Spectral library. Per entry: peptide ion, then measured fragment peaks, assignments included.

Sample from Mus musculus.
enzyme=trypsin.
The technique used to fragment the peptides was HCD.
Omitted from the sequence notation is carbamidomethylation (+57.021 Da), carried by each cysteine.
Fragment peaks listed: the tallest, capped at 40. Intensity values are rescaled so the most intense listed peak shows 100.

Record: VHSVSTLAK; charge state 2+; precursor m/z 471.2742
70.066/16
72.081/43 (immonium V)
84.045/8
84.081/40 (immonium K-NH3)
86.097/48 (immonium L/I)
102.055/9
110.072/53 (immonium H)
129.102/77 (y1-H2O)
130.086/51 (y1-NH3)
143.082/42
147.113/100 (y1)
166.061/40
175.119/34
191.085/39
199.181/9
209.139/21 (a2)
217.183/12
218.150/17 (y2)
219.080/23
220.109/24
237.134/63 (b2)
246.181/16
249.099/10
331.197/11
348.122/9
399.871/9
408.155/10
412.734/12 (y8-H2O++)
421.740/47 (y8++)
461.281/9
462.247/12
493.238/21
527.292/15
593.306/13 (b6-H2O)
626.361/9
697.399/37
705.415/25 (y7)
722.351/11
768.468/11
796.456/17
Confidence: very strong, 99%

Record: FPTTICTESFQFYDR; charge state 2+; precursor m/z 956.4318
136.076/42 (immonium Y)
147.113/30
175.119/65 (y1)
187.108/35
193.096/26
199.181/24
204.135/26
212.103/46
215.103/75
216.098/46
216.201/24
217.133/26 (a2)
226.082/44
227.175/22
244.093/78
245.129/29 (b2)
328.187/95
546.185/28
712.359/25
789.422/22
947.491/22
947.951/23
960.379/100
961.361/84
962.389/42
1031.404/34
1091.482/22 (y8)
1119.478/30
1192.526/37 (y9)
1194.497/23
1195.491/28
1220.530/34
1230.639/52
1342.565/29
1352.544/84 (y10)
1367.605/29
1465.653/35 (y11)
1471.594/29
1566.683/25 (y12)
1667.760/24 (y13)
Confidence: very strong, 99%

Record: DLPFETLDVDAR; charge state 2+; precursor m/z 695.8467
110.071/18
120.081/63 (immonium F)
129.102/37
136.076/67
147.113/20
159.113/25
175.119/32 (y1)
185.165/42
187.144/17
199.180/22
201.089/18
201.123/84 (a2)
213.160/27
217.133/100 (internal PF-CO)
245.128/68 (internal PF)
246.156/94 (y2)
249.160/16
254.150/40
282.144/20
303.213/15
374.171/36 (internal PFE)
460.253/28 (y4)
475.218/15 (internal PFET)
546.302/21
572.783/18 (y10-H2O++)
575.277/41 (y5)
581.792/59 (y10++)
661.326/18
688.362/36 (y6)
789.412/89 (y7)
791.437/15
900.430/17
902.453/25
918.454/94 (y8)
939.511/17
997.039/22
997.518/15
1065.519/54 (y9)
1106.082/24
1162.580/39 (y10)
Confidence: very strong, 99%

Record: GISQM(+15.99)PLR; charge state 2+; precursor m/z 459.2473
70.066/19 (immonium P)
72.081/30
74.060/11
84.045/12 (immonium Q-NH3)
84.081/38
86.097/72 (immonium L/I)
101.071/7 (immonium Q)
102.055/8
110.071/46
120.081/64
129.102/60
130.086/29
136.075/10
143.118/100 (a2)
147.113/41
157.134/8
169.133/12
171.112/32 (b2)
175.119/43 (y1)
185.164/15
197.130/7
201.123/8
215.138/7
216.097/15
217.137/8
217.259/17
219.116/14
258.143/8 (b3)
262.116/15
288.203/10 (y2)
329.182/17 (internal ISQ)
385.256/13 (y3)
399.232/11
445.725/12
504.277/8
532.286/9 (y4)
556.379/11
657.427/7
683.381/13 (y6-CH4SO)
747.383/9 (y6)
Confidence: very strong, 99%

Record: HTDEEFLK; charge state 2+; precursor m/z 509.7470
72.081/30
84.045/14 (immonium E-H2O)
84.081/50 (immonium K-NH3)
86.097/100 (immonium L/I)
101.071/13
102.055/14 (immonium E)
110.071/98 (immonium H)
114.091/14
115.087/9
120.081/37 (immonium F)
129.102/91 (y1-H2O)
130.086/40 (y1-NH3)
136.076/49
143.117/14
147.113/69 (y1)
173.128/12
175.119/49
183.149/11
187.144/13
199.181/24
215.139/9
216.815/9
216.841/13
235.144/10
239.114/12 (b2)
259.143/31
260.197/22 (y2)
287.138/10
292.129/14
310.176/10
345.190/12
438.246/17
492.251/15
500.266/15
500.750/31
501.245/17
552.313/12
612.224/10 (b5)
714.341/11
792.371/9
Confidence: very strong, 99%

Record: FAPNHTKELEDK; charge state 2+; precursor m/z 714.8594
110.071/22 (immonium H)
120.081/21 (immonium F)
129.102/29 (y1-H2O)
130.086/10 (y1-NH3)
147.113/22 (y1)
175.119/19
191.117/15 (a2)
212.103/13 (internal PN)
216.848/23
219.112/10 (b2)
247.130/12
258.098/22
262.140/23 (y2)
275.125/48
292.129/7
423.243/8
455.150/10
500.285/7
514.259/19
588.293/9
591.300/8
591.791/14
596.805/18 (y10-H2O++)
597.299/53 (y10-NH3++)
605.806/100 (y10++)
641.329/20 (y11++)
645.839/7
652.308/8
671.257/14
696.361/12
697.323/14
705.850/9 (precursor-H2O++)
706.346/16 (precursor-NH3++)
761.397/8 (y6)
862.444/14 (y7)
999.504/12 (y8)
1000.495/7
1025.517/7
1153.617/35
1210.597/16 (y10)
Confidence: very strong, 99%